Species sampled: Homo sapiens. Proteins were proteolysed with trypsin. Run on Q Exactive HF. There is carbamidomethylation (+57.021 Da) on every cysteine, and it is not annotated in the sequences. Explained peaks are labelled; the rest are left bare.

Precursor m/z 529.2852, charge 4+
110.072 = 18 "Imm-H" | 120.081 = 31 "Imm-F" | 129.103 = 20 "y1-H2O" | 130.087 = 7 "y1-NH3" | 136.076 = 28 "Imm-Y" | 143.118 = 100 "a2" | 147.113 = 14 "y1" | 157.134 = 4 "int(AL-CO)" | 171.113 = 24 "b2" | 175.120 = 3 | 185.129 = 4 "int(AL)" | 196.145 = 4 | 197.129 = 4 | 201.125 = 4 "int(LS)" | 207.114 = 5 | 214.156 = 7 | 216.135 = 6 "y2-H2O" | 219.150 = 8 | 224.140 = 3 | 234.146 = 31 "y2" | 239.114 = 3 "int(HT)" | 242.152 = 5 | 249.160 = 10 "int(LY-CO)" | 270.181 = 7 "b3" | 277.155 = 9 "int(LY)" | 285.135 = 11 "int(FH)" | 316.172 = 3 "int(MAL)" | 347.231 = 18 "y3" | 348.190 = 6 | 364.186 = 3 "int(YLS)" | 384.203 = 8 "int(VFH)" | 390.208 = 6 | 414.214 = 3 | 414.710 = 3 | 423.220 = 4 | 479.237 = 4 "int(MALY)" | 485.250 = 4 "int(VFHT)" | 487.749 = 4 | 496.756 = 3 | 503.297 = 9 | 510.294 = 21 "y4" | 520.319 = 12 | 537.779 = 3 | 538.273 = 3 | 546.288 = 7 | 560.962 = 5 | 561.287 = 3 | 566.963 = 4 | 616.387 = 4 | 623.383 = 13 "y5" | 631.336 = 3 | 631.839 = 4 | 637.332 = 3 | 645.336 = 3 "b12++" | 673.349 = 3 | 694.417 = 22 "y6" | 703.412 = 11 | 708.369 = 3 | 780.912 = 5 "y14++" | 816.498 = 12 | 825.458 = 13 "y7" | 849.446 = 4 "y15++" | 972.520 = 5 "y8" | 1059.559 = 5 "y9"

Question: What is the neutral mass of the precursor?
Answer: 2113.112 Da, obtained as 4 × (m/z − 1.00728).

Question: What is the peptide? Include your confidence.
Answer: GLVFHTGTKNSFMALYLSK
Est. probability: 99%